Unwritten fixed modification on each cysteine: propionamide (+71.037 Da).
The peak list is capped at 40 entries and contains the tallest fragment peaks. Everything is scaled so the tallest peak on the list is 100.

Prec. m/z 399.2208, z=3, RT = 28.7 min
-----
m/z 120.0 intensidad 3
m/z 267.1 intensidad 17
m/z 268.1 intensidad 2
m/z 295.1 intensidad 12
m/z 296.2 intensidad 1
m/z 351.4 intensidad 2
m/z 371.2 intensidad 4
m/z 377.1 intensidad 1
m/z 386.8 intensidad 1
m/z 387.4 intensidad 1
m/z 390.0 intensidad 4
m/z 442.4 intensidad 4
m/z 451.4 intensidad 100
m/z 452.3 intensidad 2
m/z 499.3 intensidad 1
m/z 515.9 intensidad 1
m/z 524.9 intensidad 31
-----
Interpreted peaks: y(3) +PVR = 371.2 | y(8)(2+) = 451.4 | y(9)(2+) +F = 524.9 | b(2) +FF = 295.1 | y(8)-H2O(2+) = 442.4 | a(2) = 267.1
Proposed peptide: FFVTSDKPVR (confident, 99%)
Chemical formula: C56H86N14O15; Monoisotopic mass: 1194.6397 Da; Intensity explained: 89%; Backbone bonds with an ion: 3 of 9

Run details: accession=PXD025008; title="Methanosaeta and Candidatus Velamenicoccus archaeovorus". Sample details: run type: fraction series; organism: Methanosaeta and Candidatus Velamenicoccus archaeovorus (enrichment culture); material: cells; medium: methanogenic medium with limonene as carbon source; fraction: gel slice 10. Proteolysis: trypsin. MS/MS on LTQ Orbitrap Velos, fragmentation by CID. The fragment scans are low resolution (about ±0.5 m/z).